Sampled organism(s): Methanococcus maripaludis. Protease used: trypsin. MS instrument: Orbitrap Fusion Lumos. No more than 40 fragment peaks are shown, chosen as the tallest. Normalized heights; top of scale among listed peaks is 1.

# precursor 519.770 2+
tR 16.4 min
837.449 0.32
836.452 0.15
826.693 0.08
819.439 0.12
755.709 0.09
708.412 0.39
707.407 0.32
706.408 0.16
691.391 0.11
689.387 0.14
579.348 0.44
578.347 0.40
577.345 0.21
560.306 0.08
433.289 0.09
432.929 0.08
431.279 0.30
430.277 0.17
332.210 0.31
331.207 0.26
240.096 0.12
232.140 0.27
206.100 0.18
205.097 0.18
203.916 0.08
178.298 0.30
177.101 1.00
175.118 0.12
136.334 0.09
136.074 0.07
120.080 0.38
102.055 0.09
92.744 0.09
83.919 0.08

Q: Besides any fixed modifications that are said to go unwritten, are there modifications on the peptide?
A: No modification to report.

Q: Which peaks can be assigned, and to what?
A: y1 +R at 175.118; y2 +G at 232.140; y3 +V at 331.207; y4 +V at 430.277; y5 +F at 577.345; b2 +GF at 205.097; a2 at 177.101; immonium E at 102.055; immonium F at 120.080

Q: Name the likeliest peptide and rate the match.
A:
* GFEQFVVGR | 99%

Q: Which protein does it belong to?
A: F420-non-reducing hydrogenase large subunit (HNP85_001409, A0A7J9NQH2), residues 40 to 48 (not unique: other genes encoding it, 4).

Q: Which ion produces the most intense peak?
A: The peak at m/z 177.101 is a2: the first 2 residues (GF), charge 1+, minus CO.

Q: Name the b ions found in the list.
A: b2.